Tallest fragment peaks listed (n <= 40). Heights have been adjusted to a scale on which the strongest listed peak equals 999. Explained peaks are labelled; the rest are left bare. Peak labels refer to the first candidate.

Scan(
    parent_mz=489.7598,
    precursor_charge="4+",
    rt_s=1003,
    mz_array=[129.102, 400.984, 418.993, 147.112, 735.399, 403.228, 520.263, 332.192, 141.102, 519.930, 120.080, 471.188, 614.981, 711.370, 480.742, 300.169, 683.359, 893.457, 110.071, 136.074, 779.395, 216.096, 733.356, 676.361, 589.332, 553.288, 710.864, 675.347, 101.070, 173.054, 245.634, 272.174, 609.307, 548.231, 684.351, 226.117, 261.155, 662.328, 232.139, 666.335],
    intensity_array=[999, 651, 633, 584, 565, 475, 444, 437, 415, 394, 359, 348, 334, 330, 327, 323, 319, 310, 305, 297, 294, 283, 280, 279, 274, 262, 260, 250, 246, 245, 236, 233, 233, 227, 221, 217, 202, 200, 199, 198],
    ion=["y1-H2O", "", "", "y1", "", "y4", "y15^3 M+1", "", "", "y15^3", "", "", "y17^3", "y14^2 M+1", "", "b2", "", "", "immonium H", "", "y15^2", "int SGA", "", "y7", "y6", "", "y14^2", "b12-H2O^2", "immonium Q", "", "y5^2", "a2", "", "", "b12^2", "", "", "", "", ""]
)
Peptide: LWVHGLSKEQ(+0.98)TSVSGAQK (fairly confident, 90%)
PTMs: deamidation on Q10
Elemental formula: C86H138N24O28
Error: -0.6 ppm
Cleavages seen: 9 of 17
Protein: Semenogelin-1 (SEMG1, P04279)
Protein positions: 166-183
Measured neutral mass: 1955.010 Da
Order taken from the database: G5-T11, G15-Q17

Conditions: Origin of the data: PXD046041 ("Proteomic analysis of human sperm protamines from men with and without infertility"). Sample: Homo sapiens. Recorded for this sample: material: sperm; extract: acid-extracted protamines, gel bands of protamine 1 and 2. enzyme=trypsin. The instrument in this experiment was Orbitrap Fusion Lumos.